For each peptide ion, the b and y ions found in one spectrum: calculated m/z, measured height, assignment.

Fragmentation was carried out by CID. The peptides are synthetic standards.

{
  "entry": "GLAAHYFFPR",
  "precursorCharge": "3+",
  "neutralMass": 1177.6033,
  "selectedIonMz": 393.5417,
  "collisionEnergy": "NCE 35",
  "m_z": [136.589, 171.113, 175.119, 210.124, 242.150, 272.172, 283.658, 307.158, 365.190, 380.692, 419.240, 433.719, 450.246, 454.227, 469.238, 502.753, 504.756, 561.298, 566.309, 613.309, 729.372, 760.378, 907.446],
  "relInt": [1, 72, 63, 1, 6, 12, 3, 3, 11, 20, 24, 25, 2, 12, 51, 2, 1000, 5, 7, 2, 3, 1, 1],
  "assignment": ["y2++", "b2", "y1", "y3++", "b3", "y2", "y4++", "b6++", "y5++", "b7++", "y3", "y6++", "b5", "b8++", "y7++", "b9++", "y8++", "y9++", "y4", "b6", "y5", "b7", "b8"]
}

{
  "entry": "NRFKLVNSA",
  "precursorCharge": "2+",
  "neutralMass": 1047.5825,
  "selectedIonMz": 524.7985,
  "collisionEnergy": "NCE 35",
  "m_z": [177.087, 271.151, 291.130, 316.192, 330.203, 379.737, 390.198, 418.220, 436.759, 467.777, 480.275, 503.282, 546.315, 631.377, 659.399, 758.467, 778.446, 872.510, 934.547, 959.542],
  "relInt": [64, 188, 178, 24, 25, 165, 80, 126, 187, 37, 338, 69, 385, 90, 434, 1000, 101, 83, 2, 3],
  "assignment": ["y2", "b2", "y3", "y6++", "b5++", "b6++", "y4", "b3", "b7++", "y8++", "b8++", "y5", "b4", "y6", "b5", "b6", "y7", "b7", "y8", "b8"]
}

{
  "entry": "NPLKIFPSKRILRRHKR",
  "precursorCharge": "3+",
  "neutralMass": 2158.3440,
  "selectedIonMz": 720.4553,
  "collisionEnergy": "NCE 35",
  "m_z": [212.103, 227.145, 303.214, 325.187, 357.221, 376.741, 440.273, 449.263, 453.282, 513.311, 566.366, 591.361, 596.374, 631.923, 675.439, 704.445, 713.434, 752.475, 782.496, 797.500, 810.487, 854.042, 860.547, 865.559, 897.519, 918.089, 929.076, 974.631, 978.643, 993.123, 1023.158, 1025.614, 1181.715, 1294.799, 1563.985, 1720.086],
  "relInt": [34, 2, 13, 188, 29, 14, 79, 10, 54, 13, 116, 41, 48, 45, 28, 154, 52, 12, 79, 451, 25, 1000, 131, 7, 54, 841, 77, 155, 17, 574, 14, 9, 3, 3, 4, 2],
  "assignment": ["b2", "b4++", "y2", "b3", "b6++", "y5++", "y3", "b8++", "b4", "b9++", "b5", "b10++", "y4", "y9++", "y10++", "b12++", "b6", "y5", "b13++", "y12++", "b7", "y13++", "b14++", "y6", "b8", "y14++", "b15++", "y15++", "y7", "b16++", "y16++", "b9", "b10", "b11", "b13", "b14"]
}

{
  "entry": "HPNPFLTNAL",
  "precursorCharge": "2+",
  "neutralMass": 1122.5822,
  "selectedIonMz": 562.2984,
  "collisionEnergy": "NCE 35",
  "m_z": [203.139, 235.119, 297.145, 317.182, 349.162, 353.687, 404.211, 418.230, 446.215, 461.233, 496.751, 531.314, 593.283, 678.382, 706.367, 775.435, 807.415, 889.478, 921.458, 986.531, 992.495],
  "relInt": [15, 15, 2, 27, 14, 10, 8, 76, 3, 93, 1000, 42, 31, 2, 156, 16, 65, 8, 51, 1, 43],
  "assignment": ["y2", "b2", "b5++", "y3", "b3", "b6++", "b7++", "y4", "b4", "b8++", "b9++", "y5", "b5", "y6", "b6", "y7", "b7", "y8", "b8", "y9", "b9"]
}

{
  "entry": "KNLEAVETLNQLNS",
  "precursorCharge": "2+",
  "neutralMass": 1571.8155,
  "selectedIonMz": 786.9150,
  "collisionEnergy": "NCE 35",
  "m_z": [243.145, 333.177, 356.229, 443.237, 461.235, 485.272, 556.309, 575.278, 620.830, 655.377, 677.372, 688.362, 734.394, 885.468, 918.453, 998.552, 1017.521, 1088.558, 1112.595, 1217.601, 1240.653, 1330.685, 1353.737, 1444.728],
  "relInt": [37, 53, 118, 37, 64, 144, 230, 298, 85, 928, 411, 153, 1000, 193, 628, 526, 176, 107, 214, 65, 193, 54, 227, 6],
  "assignment": ["b2", "y3", "b3", "b8++", "y4", "b4", "b5", "y5", "b11++", "b6", "b12++", "y6", "b13++", "b8", "y8", "b9", "y9", "y10", "b10", "y11", "b11", "y12", "b12", "y13"]
}

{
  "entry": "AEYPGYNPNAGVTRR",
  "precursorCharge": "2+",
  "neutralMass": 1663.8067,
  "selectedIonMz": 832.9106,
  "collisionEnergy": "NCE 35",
  "m_z": [331.220, 364.150, 387.222, 432.268, 435.749, 461.203, 492.770, 518.225, 531.336, 574.302, 588.358, 602.813, 651.339, 659.395, 681.288, 745.855, 773.438, 795.331, 797.392, 870.490, 892.384, 984.533, 1006.427, 1077.464, 1134.485, 1147.597, 1204.618, 1233.553, 1301.671, 1334.601, 1464.734, 1490.702],
  "relInt": [14, 27, 44, 162, 65, 6, 76, 28, 10, 73, 35, 192, 1000, 83, 67, 25, 39, 193, 182, 211, 9, 57, 10, 17, 20, 26, 22, 13, 50, 7, 7, 175],
  "assignment": ["y2", "b3", "y7++", "y3", "y8++", "b4", "y9++", "b5", "y4", "y10++", "y5", "y11++", "y12++", "y6", "b6", "b14++", "y7", "b7", "y14++", "y8", "b8", "y9", "b9", "b10", "b11", "y10", "y11", "b12", "y12", "b13", "y13", "b14"]
}

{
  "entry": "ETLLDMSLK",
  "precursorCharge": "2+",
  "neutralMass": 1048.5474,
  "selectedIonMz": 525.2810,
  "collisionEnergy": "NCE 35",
  "m_z": [147.113, 231.098, 260.197, 297.152, 344.182, 347.229, 353.694, 410.236, 457.266, 460.760, 478.269, 572.293, 593.296, 703.333, 706.380, 790.365, 819.464, 903.449, 920.512],
  "relInt": [1, 18, 27, 1, 13, 145, 5, 84, 18, 10, 307, 6, 1000, 4, 265, 8, 88, 9, 3],
  "assignment": ["y1", "b2", "y2", "y5++", "b3", "y3", "y6++", "y7++", "b4", "y8++", "y4", "b5", "y5", "b6", "y6", "b7", "y7", "b8", "y8"]
}

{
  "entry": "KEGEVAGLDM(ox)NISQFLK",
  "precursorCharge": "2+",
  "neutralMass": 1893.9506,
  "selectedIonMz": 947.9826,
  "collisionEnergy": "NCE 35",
  "m_z": [315.166, 407.265, 444.209, 450.227, 498.763, 523.745, 535.324, 543.277, 556.276, 580.766, 612.818, 614.314, 622.356, 637.308, 641.329, 671.336, 676.848, 680.824, 726.382, 735.440, 744.854, 784.420, 818.388, 819.414, 849.483, 874.930, 883.935, 899.447, 996.518, 1046.482, 1111.545, 1160.525, 1224.629, 1273.609, 1281.651, 1352.688, 1360.641, 1451.756, 1488.700, 1580.799, 1635.768, 1637.820, 1748.852, 1766.863],
  "relInt": [14, 156, 100, 14, 21, 12, 102, 262, 9, 11, 16, 352, 429, 44, 19, 125, 38, 38, 33, 125, 49, 475, 254, 43, 160, 237, 237, 961, 750, 97, 606, 181, 203, 327, 1000, 864, 122, 272, 185, 23, 171, 178, 144, 74],
  "assignment": ["b3", "y3", "b4", "b9++", "y8++", "b10++", "y4", "b5", "y9++", "b11++", "y10++", "b6", "y5", "b12++", "y11++", "b7", "y12++", "b13++", "y13++", "y6", "b14++", "b8", "b15++", "y15++", "y7", "b16++", "y16++", "b9", "y8", "b10", "y9", "b11", "y10", "b12", "y11", "y12", "b13", "y13", "b14", "y14", "b15", "y15", "b16", "y16"]
}

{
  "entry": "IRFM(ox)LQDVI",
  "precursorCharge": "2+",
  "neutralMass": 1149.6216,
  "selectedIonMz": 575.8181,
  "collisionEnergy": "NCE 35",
  "m_z": [231.170, 270.192, 346.197, 403.223, 417.261, 460.737, 474.256, 510.271, 519.276, 564.296, 587.340, 677.380, 734.375, 805.439, 881.444, 920.466, 1019.534, 1037.545],
  "relInt": [43, 27, 34, 11, 26, 156, 66, 1000, 32, 39, 15, 57, 3, 106, 40, 155, 82, 6],
  "assignment": ["y2", "b2", "y3", "b6++", "b3", "b7++", "y4", "b8++", "y8++", "b4", "y5", "b5", "y6", "b6", "y7", "b7", "b8", "y8"]
}

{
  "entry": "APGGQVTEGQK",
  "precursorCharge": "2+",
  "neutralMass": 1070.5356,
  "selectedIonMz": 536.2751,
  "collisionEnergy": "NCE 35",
  "m_z": [169.097, 226.119, 275.171, 283.140, 332.193, 395.209, 411.199, 423.719, 461.235, 500.757, 510.267, 562.283, 611.315, 661.352, 740.357, 789.410, 846.432, 903.453, 925.437, 1000.506],
  "relInt": [36, 17, 13, 48, 146, 37, 46, 8, 224, 1000, 192, 331, 76, 381, 15, 20, 176, 495, 93, 38],
  "assignment": ["b2", "b3", "y2", "b4", "y3", "y7++", "b5", "y8++", "y4", "y10++", "b6", "y5", "b7", "y6", "b8", "y7", "y8", "y9", "b10", "y10"]
}

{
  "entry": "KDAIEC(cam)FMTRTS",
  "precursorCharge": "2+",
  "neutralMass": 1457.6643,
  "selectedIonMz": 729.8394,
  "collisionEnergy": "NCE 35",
  "m_z": [244.129, 315.166, 359.165, 363.199, 428.250, 464.246, 498.220, 516.218, 557.293, 595.287, 608.278, 626.794, 665.792, 677.318, 717.324, 742.355, 864.392, 902.386, 995.432, 1031.428, 1096.480, 1144.513, 1215.550, 1252.581, 1330.577],
  "relInt": [117, 63, 4, 89, 85, 196, 9, 5, 172, 267, 12, 509, 22, 591, 59, 244, 93, 764, 147, 1000, 77, 241, 375, 17, 521],
  "assignment": ["b2", "b3", "b6++", "y3", "b4", "y4", "b8++", "y8++", "b5", "y5", "y10++", "b10++", "y11++", "b11++", "b6", "y6", "b7", "y7", "b8", "y8", "b9", "y9", "y10", "b10", "y11"]
}

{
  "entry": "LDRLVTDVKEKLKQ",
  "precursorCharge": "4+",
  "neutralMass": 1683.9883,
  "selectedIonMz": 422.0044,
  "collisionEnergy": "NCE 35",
  "m_z": [138.089, 147.076, 172.788, 193.113, 194.631, 229.118, 249.655, 258.501, 258.679, 275.171, 291.524, 299.190, 323.200, 329.866, 347.541, 349.713, 363.549, 385.219, 387.248, 390.556, 396.571, 407.227, 433.254, 434.266, 436.782, 486.300, 494.295, 498.303, 513.647, 516.350, 524.642, 544.819, 585.330, 594.353, 597.372, 645.393, 649.377, 650.895, 698.420, 705.919, 773.488, 786.459, 813.446, 872.556, 912.515, 987.583, 1169.652],
  "relInt": [1, 33, 4, 3, 7, 16, 11, 10, 10, 10, 82, 93, 7, 18, 10, 24, 279, 39, 44, 16, 37, 85, 5, 2, 436, 132, 175, 72, 80, 14, 905, 1000, 30, 53, 94, 29, 8, 7, 6, 4, 6, 1, 17, 1, 3, 1, 1],
  "assignment": ["y2++", "y1", "y4+++", "b3++", "y3++", "b2", "b4++", "y6+++", "y4++", "y2", "y7+++", "b5++", "y5++", "y8+++", "b9+++", "b6++", "y9+++", "b3", "y6++", "b10+++", "y10+++", "b7++", "b11+++", "y11+++", "y7++", "y12+++", "y8++", "b4", "b13+++", "y4", "y13+++", "y9++", "b10++", "y10++", "b5", "y5", "b11++", "y11++", "b6", "b12++", "y6", "y13++", "b7", "y7", "b8", "y8", "b10"]
}

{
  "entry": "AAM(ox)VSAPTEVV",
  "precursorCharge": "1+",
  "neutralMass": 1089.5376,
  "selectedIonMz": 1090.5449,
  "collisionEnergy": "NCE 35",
  "m_z": [389.185, 447.245, 476.217, 544.298, 547.254, 615.335, 644.307, 702.367, 745.355, 801.435, 874.398, 948.471, 973.466, 1019.508],
  "relInt": [16, 12, 27, 681, 145, 155, 3, 122, 65, 36, 547, 102, 1000, 15],
  "assignment": ["b4", "y4", "b5", "y5", "b6", "y6", "b7", "y7", "b8", "y8", "b9", "y9", "b10", "y10"]
}

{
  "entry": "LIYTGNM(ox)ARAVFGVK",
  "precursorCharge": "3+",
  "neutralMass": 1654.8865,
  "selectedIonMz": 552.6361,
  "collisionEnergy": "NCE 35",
  "m_z": [225.639, 227.175, 246.181, 275.173, 303.203, 388.742, 390.239, 424.261, 450.271, 491.286, 497.779, 518.766, 548.308, 549.340, 583.311, 603.819, 620.377, 633.835, 662.351, 677.353, 715.366, 755.398, 771.909, 776.478, 994.550, 1107.562, 1108.593],
  "relInt": [1, 131, 3, 1, 3, 1, 24, 16, 2, 26, 8, 10, 1, 1, 117, 1, 2, 185, 3, 2, 1000, 6, 37, 5, 1, 3, 2],
  "assignment": ["y4++", "b2", "y2", "y5++", "y3", "y7++", "b3", "y8++", "y4", "b4", "y9++", "b9++", "b5", "y5", "y11++", "b11++", "y6", "y12++", "b6", "b12++", "y13++", "b14++", "y14++", "y7", "y9", "b10", "y10"]
}